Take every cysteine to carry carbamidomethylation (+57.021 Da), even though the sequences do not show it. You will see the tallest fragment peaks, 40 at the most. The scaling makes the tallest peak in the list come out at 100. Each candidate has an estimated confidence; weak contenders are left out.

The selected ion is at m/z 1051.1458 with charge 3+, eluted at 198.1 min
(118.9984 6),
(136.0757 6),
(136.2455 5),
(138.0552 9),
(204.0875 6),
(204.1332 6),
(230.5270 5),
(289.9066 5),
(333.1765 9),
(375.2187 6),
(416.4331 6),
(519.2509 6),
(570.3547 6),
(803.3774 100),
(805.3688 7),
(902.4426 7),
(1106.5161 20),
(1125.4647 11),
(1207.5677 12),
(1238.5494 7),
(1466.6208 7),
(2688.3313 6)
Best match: YRGDQDATMSILDISM(ox)MTGFVPDTDDLK
Match probability: 0.55
Next best: YRGDQDATMSILDISMM(ox)TGFVPDTDDLK (prob. 0.30)
Observed mass: 3150.416 Da
Assigned peaks (top candidate):
803.38 y7
1106.52 y10
1207.57 y11
1125.46 b10
902.44 y8
1238.55 b11
136.08 imm(Y)
375.22 y3

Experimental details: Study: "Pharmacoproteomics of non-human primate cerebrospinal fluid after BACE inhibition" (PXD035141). The sample is from Macaca mulatta. Experimental condition: material: cerebrospinal fluid. Digested with trypsin. MS2 spectra: HCD, acquired on Q Exactive.